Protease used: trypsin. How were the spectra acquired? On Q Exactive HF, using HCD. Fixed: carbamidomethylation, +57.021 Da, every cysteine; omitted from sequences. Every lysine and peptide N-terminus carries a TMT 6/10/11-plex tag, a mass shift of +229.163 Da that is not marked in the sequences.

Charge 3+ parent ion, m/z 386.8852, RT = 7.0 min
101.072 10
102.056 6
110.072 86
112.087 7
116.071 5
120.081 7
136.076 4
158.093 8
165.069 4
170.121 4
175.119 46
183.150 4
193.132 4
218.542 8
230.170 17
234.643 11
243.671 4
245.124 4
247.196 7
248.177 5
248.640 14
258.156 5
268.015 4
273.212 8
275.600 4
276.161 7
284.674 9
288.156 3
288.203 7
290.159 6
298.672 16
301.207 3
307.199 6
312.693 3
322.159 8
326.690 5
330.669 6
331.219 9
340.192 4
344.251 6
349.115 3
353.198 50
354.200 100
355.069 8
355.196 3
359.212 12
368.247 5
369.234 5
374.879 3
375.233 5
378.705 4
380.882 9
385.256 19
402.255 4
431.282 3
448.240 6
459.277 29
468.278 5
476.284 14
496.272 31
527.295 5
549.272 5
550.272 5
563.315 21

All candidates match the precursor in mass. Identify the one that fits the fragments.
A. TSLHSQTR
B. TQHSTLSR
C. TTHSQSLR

B: TQHSTLSR. Per candidate, the matched b and y ions number 2 for A, 7 for B and 4 for C.

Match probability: 99%
Assigned peaks: 110.072 is Imm-H, 175.119 is y1, 459.277 is b2, 563.315 is y5, 230.170 is intact tag, 298.672 is b3++, 476.284 is y4, 101.072 is Imm-Q, 331.219 is b1, 380.882 is precursor-H2O+++, 158.093 is y1-NH3, 112.087 is Imm-R-NH3, 290.159 is b3-NH3++, 375.233 is y3, 245.124 is y2-NH3, 431.282 is a2